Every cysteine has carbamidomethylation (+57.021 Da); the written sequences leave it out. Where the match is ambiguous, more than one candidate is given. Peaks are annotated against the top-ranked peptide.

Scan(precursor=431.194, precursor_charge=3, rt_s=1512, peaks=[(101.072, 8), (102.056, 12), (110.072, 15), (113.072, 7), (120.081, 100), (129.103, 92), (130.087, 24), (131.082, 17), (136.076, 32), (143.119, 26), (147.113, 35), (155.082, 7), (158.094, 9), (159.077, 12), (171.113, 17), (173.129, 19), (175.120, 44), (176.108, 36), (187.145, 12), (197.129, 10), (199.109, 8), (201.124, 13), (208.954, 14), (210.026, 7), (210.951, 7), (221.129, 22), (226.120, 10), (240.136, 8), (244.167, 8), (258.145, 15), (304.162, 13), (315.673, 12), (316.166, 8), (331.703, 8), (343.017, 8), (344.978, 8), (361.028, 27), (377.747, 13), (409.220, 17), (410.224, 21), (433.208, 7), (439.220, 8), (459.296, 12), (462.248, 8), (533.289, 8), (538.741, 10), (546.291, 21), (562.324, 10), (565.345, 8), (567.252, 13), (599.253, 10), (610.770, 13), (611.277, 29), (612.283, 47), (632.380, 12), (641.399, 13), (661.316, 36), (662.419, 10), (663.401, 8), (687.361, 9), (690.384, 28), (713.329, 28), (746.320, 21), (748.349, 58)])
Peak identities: 102.056 is imm E, 120.081 is imm F, 129.103 is y1-H2O, 130.087 is y1-NH3, 131.082 is a2, 136.076 is imm Y, 147.113 is y1, 159.077 is b2, 258.145 is y2-H2O, 439.220 is y3, 538.741 is y8^2, 567.252 is y9^2, 599.253 is y4, 610.770 is y10^2, 746.320 is y5
Best match: ASGSDKFCYEK
ID confidence: secure
Monoisotopic mass: 1290.5551 Da; Order not shown by the fragments: S4-K6, Y9-E10
Likely interfering peptide: LSDLEER/2 at m/z 431.22, with 175.120 is y1, 201.124 is b2, 304.162 is y2, 433.208 is y3, 546.291 is y4, 661.316 is y5, 748.349 is y6

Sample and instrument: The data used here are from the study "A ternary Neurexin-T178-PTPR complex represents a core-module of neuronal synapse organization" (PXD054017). The study's record names Mus musculus and Rattus norvegicus. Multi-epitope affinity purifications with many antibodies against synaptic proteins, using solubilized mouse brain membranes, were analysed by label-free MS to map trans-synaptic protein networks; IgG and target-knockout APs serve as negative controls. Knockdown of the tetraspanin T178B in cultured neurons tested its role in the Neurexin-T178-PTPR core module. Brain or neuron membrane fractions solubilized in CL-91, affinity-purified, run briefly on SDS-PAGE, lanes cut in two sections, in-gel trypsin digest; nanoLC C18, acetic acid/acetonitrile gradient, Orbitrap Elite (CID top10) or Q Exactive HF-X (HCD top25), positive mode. The peptides come from proteins digested with trypsin. How were the ions fragmented? By HCD.